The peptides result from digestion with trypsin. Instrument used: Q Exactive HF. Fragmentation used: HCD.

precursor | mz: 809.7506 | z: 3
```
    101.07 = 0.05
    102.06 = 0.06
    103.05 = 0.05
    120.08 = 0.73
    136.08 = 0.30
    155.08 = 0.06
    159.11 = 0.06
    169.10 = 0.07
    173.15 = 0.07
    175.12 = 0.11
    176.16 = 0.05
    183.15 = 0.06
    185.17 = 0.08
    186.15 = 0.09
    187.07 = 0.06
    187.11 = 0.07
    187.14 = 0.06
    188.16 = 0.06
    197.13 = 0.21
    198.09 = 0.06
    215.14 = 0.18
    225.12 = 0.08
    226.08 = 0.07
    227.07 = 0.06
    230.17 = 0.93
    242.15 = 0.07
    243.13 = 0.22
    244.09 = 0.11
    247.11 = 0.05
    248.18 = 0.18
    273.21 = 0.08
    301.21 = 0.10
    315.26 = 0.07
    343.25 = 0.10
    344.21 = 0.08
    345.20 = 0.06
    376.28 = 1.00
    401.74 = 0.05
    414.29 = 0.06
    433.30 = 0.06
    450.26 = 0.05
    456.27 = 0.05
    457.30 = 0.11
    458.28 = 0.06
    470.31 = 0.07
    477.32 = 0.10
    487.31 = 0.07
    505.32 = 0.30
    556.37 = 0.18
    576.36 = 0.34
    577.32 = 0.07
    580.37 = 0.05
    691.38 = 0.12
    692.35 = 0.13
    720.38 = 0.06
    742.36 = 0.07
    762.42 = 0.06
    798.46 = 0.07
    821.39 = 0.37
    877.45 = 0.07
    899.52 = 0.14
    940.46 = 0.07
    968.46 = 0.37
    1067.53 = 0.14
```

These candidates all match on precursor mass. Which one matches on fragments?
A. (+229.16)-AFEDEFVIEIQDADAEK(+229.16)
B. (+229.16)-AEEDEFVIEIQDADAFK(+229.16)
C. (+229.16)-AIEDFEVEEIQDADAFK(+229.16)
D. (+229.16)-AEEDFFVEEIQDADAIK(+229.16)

Select A ((+229.16)-AFEDEFVIEIQDADAEK(+229.16)).

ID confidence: 99%
Matched peaks: 101.07 [immonium Q] | 102.06 [immonium E] | 120.08 [immonium F] | 187.07 [int DA] | 215.14 [int IE-28] | 225.12 [int IE-18] | 230.17 [intact tag] | 242.15 [int IQ] | 243.13 [int IE] | 244.09 [int QD] | 273.21 [a1] | 301.21 [b1] | 376.28 [y1] | 487.31 [y2-18] | 505.32 [y2] | 576.36 [y3] | 577.32 [b3] | 691.38 [y4] | 692.35 [b4] | 762.42 [y5] | 821.39 [b5] | 877.45 [y6] | 940.46 [a6] | 968.46 [b6] | 1067.53 [b7]